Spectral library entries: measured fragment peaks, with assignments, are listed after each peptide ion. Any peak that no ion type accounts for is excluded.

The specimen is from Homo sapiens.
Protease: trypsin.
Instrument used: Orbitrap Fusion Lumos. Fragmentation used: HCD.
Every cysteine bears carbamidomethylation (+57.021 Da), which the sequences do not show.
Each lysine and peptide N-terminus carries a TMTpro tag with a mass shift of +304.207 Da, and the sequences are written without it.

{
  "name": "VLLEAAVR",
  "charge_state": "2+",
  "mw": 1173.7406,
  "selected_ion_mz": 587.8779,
  "mz_values": [158.092, 175.119, 257.161, 305.214, 328.198, 345.224, 376.288, 404.283, 416.262, 517.367, 545.304, 578.872, 579.378, 630.451, 658.388, 759.493, 771.471, 830.530, 901.566, 1000.629],
  "intensity_values": [15, 100, 26, 48, 10, 9, 26, 66, 92, 46, 12, 11, 14, 46, 13, 71, 62, 59, 72, 11],
  "ion": ["y1-NH3", "y1", "y2-NH3", "tag ion", "y3-NH3", "y3", "a1", "b1", "y4", "b2", "y5", "precursor-H2O 2+", "precursor-H2O 2+ 13C", "b3", "y6", "b4", "y7", "b5", "b6", "b7"]
}
P(correct): 99%